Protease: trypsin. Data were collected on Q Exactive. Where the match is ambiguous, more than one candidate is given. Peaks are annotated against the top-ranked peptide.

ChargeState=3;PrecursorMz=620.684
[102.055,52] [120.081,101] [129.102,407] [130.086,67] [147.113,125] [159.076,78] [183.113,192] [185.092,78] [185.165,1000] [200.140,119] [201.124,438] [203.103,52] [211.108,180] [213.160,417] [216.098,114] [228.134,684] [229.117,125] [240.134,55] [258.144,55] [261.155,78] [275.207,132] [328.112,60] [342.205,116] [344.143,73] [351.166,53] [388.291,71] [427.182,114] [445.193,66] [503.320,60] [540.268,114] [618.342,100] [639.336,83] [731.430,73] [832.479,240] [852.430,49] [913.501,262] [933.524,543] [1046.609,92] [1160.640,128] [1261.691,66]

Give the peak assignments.
102.055 -> Imm-E | 129.102 -> y1-H2O | 130.086 -> y1-NH3 | 147.113 -> y1 | 159.076 -> GT internal | 185.092 -> TT-H2O internal | 185.165 -> a2 | 200.140 -> NI-CO internal | 201.124 -> VE-CO internal | 203.103 -> TT internal | 211.108 -> VE-H2O internal | 213.160 -> b2 | 216.098 -> TN internal | 228.134 -> NI internal | 229.117 -> VE internal | 240.134 -> VGT-H2O internal | 258.144 -> VGT internal | 275.207 -> y2 | 342.205 -> b3 | 344.143 -> LDD internal | 388.291 -> y3 | 445.193 -> TLDD internal | 503.320 -> y4 | 618.342 -> y5 | 731.430 -> y6 | 832.479 -> y7 | 933.524 -> y8 | 1046.609 -> y9 | 1160.640 -> y10 | 1261.691 -> y11

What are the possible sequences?
LVEVGTTNITTLDDIKK - 99%

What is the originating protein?
L-seryl-tRNA(Sec) selenium transferase (selA, S6A1R4, Treponema pedis), residues 196 to 212.

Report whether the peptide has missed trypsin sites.
The number of missed sites is 1: after K16.